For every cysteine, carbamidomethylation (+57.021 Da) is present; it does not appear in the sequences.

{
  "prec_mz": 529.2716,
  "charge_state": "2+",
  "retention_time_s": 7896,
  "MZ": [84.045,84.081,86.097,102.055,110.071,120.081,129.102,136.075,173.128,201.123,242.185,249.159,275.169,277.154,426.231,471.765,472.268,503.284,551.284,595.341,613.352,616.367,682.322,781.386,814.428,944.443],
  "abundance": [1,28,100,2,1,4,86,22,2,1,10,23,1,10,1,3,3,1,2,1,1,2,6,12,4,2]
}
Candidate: IYVMFEQK
Estimated probability: 99%
Formula: C50H76N10O13S | Theoretical neutral mass: 1056.5314 Da | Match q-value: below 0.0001 | Source protein: (S)-ureidoglycine aminohydrolase cupin domain-containing protein (PP_5279, Q88CA2) | Residues: 112-119 | Neutral mass: 1056.529 Da
Peak identities:
- y2 +QK, 275.169
- y4 +FE, 551.284
- y5 +M, 682.322
- y6 +V, 781.386
- y7 +Y, 944.443
- b2 +IY, 277.154
- y1-H2O, 129.102
- a2, 249.159
- Imm-E-H2O, 84.045
- Imm-K-NH3, 84.081
- Imm-L/I, 86.097
- Imm-E, 102.055
- Imm-F, 120.081
- Imm-Y, 136.075

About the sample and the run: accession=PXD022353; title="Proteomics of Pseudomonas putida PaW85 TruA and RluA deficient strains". Sample species: Pseudomonas putida KT2440. Conditions of this sample: strain: PaW85 (KT2440 isogenic); material: whole cells; genotype: rluA deletion; medium: M9 glucose + casamino acids; time: mid-log phase. The protease here was trypsin. Instrument: LTQ Orbitrap XL.